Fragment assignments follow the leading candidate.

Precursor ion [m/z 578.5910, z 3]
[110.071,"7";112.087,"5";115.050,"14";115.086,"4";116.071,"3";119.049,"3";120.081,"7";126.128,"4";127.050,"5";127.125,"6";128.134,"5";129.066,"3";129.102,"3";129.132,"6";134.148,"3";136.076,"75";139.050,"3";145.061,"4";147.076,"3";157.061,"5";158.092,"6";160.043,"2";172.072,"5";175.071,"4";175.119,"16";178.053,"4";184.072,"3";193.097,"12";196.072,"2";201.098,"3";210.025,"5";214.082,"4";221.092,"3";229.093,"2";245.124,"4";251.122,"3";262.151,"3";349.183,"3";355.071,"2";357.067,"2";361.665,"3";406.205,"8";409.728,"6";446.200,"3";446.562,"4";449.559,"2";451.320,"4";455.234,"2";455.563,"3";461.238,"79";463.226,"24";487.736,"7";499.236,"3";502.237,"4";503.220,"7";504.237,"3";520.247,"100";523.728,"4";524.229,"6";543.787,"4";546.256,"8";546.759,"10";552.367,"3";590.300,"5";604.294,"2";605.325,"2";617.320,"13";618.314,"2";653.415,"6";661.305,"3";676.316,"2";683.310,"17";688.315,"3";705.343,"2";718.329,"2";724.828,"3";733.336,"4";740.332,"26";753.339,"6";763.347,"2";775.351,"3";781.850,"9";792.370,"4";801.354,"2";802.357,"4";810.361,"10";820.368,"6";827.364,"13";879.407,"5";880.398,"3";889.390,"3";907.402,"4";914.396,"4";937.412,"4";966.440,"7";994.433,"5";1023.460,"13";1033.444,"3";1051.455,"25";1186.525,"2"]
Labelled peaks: 175.119 -> y1 +R, 262.151 -> y2 +S, 349.183 -> y3 +S, 406.205 -> y4 +G, 463.226 -> y5 +G, 520.247 -> y6 +G, 683.310 -> y7 +Y, 740.332 -> y8 +G, 827.364 -> y9 +S, 914.396 -> y10 +S, 724.828 -> y15++, 753.339 -> y16++ +G, 781.850 -> y17++ +G, 810.361 -> y18++ +G, 115.050 -> b2 +GG, 172.072 -> b3 +G, 229.093 -> b4 +G, 499.236 -> b7 +GGR, 733.336 -> b9 +FS, 820.368 -> b10 +S, 907.402 -> b11 +S, 994.433 -> b12 +S, 1051.455 -> b13 +G, 158.092 -> y1-NH3, 245.124 -> y2-NH3, 446.200 -> y5-NH3, 502.237 -> y6-H2O, 503.220 -> y6-NH3, 361.665 -> y8-H2O++, 801.354 -> y18-H2O++, 802.357 -> b10-H2O, 889.390 -> b11-H2O, 1033.444 -> b13-H2O, 201.098 -> a4, 705.343 -> a9, 792.370 -> a10, 879.407 -> a11, 966.440 -> a12, 1023.460 -> a13, 127.050 -> int SG-H2O, 145.061 -> int SG, 147.076 -> int SS-CO, 157.061 -> int SS-H2O, 175.071 -> int SS, 193.097 -> int GY-CO, 221.092 -> int GY, 112.087 -> imm R-NH3, 120.081 -> imm F, 136.076 -> imm Y
Best match: GGGGGGRFSSSSGYGGGSSR
Match confidence: 99%
Calculated monoisotopic mass: 1732.7513 Da
Error: -0.1 ppm
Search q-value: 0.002
Peptide ends: one end was not made by the enzyme
Order not shown by the fragments: G6-R7, F8-S9

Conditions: Species in the dataset: Acyrthosiphon pisum and Mus musculus. Carbonate membrane enrichment, NEM blocking of free cysteines, Lys-C/trypsin digestion, TMTpro labelling, SDC acid precipitation, DTT de-palmitoylation and iodoacetamide alkylation, high-pH RP fractionation into 20 fractions; nanoLC C18, Orbitrap Exploris 480, HCD. Sample details: material: tissue membrane protein fraction (pooled TMT mix of six tissues); tmt channels: kidney, heart, brain, liver, brown adipose tissue, white adipose tissue (2 replicates each), tissue mixture; extract: SDC-ACE enriched de-palmitoylated peptides; method: TMTpro labelling, high pH RP fractionation, Orbitrap Exploris 480, HCD; fraction: high pH fraction 03. For digestion, trypsin was used. Fragmentation by HCD.